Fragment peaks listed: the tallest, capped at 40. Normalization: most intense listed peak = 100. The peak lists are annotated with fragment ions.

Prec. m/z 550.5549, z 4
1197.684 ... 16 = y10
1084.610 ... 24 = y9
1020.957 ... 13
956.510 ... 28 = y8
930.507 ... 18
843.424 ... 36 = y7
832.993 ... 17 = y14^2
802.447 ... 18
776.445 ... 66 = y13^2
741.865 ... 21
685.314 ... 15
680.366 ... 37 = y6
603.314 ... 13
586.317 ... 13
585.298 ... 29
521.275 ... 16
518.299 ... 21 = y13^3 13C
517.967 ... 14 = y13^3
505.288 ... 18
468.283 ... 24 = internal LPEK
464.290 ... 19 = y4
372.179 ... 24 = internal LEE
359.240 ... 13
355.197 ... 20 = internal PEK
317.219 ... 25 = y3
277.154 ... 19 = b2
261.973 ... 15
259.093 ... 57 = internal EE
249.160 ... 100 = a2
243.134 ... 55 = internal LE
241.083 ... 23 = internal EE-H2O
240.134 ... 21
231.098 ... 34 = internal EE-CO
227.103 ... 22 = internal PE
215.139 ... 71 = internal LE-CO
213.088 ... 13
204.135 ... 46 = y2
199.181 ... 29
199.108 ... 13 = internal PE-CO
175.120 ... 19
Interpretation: YLEELPEKLKLYSEFLGK - very high, 99%
Calculated mass: 2198.1875 Da
Mass error: +1.4 ppm
Matched intensity: 74%
Order taken from the database: Y1-L2, P6-K8, S13-E14, G17-K18

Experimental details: The sample analysed here came from Homo sapiens. Conditions of this sample: material: cell lysate GST pull-down; extract: GST affinity purification, tryptic peptides. The protease here was trypsin. The mass spectrometer used was Q Exactive, with HCD as the fragmentation method.